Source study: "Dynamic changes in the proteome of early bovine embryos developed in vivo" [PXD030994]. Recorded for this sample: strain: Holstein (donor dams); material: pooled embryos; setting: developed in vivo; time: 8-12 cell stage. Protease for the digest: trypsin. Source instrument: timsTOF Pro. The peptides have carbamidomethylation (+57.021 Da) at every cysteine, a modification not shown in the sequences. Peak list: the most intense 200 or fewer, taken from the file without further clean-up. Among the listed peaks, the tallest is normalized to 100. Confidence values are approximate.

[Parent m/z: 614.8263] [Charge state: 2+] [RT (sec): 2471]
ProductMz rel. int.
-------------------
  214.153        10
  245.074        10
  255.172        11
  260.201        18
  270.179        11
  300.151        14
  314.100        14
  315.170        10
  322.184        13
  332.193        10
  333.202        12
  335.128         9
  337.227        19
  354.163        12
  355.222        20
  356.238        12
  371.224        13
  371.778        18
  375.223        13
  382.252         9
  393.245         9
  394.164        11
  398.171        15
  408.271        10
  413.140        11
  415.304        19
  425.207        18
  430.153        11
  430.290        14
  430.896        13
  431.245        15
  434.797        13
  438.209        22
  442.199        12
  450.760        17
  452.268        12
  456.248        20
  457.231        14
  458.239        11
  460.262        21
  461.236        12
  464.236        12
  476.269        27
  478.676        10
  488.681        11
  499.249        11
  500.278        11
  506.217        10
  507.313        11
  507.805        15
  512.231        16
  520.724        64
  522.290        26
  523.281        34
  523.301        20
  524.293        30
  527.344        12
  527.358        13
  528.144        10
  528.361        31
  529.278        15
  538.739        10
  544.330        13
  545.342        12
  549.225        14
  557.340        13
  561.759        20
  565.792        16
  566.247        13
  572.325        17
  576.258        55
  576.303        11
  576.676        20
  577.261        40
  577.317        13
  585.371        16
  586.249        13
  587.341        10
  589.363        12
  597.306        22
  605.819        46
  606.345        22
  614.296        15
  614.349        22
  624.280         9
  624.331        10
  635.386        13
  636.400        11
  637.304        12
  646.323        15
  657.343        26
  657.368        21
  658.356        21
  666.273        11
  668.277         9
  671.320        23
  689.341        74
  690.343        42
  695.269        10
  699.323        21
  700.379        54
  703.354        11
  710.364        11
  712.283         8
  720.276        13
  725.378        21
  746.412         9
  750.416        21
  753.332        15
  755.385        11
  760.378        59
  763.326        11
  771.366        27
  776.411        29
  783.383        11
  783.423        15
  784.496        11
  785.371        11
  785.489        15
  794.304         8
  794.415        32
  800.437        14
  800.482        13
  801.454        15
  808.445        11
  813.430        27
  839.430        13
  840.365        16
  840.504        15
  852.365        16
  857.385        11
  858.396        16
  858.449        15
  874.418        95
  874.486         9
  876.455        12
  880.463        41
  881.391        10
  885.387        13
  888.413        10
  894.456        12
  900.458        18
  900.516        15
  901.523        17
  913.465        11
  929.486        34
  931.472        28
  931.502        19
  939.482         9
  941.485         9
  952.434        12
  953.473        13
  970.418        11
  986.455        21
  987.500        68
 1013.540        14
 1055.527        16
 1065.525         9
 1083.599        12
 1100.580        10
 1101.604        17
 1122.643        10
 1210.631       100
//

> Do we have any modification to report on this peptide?
Nope.

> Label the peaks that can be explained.
214.153 is a2, 300.151 is int(ALD), 332.193 is y3, 430.153 is int(DENA), 461.236 is y4, 523.281 is b5-NH3, 576.258 is y5, 577.261 is y5 iso1, 605.819 is prec-H2O 2+, 635.386 is b6-H2O, 689.341 is y6, 690.343 is y6 iso1, 750.416 is b7-H2O, 760.378 is y7, 874.418 is y8, 987.500 is y9, 1100.580 is y10

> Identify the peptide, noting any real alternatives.
  QLLNALDENAK: 99%

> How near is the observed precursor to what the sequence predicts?
Calculated m/z: 614.8302; error: -6.4 ppm.

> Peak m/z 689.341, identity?
The peak at m/z 689.341 is the ion y6, which here means the last 6 residues (LDENAK), charge 1+.

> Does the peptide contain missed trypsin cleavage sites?
There are none.